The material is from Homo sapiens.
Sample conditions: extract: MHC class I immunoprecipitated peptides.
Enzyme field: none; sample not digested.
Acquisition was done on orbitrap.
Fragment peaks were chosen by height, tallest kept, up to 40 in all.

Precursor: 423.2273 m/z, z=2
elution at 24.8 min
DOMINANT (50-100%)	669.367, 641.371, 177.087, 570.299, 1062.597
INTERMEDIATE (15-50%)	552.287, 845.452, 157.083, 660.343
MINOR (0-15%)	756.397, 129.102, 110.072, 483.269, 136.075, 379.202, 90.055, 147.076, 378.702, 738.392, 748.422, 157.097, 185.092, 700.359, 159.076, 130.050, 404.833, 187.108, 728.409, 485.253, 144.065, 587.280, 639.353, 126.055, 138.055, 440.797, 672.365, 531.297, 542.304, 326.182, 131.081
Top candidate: RPASASVSA
Match probability: 98%
Bond coverage: 4 of 8
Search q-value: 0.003
Species: Homo sapiens
Observed mass: 844.440 Da
What each peak is: 90.055 y1; 177.087 y2; 483.269 b5; 570.299 b6; 669.367 b7; 756.397 b8; 378.702 b8 2+; 159.076 y2-H2O; 552.287 b6-H2O; 326.182 b7-H2O 2+; 738.392 b8-H2O; 542.304 a6; 641.371 a7; 728.409 a8; 845.452 precursor; 187.108 int. SV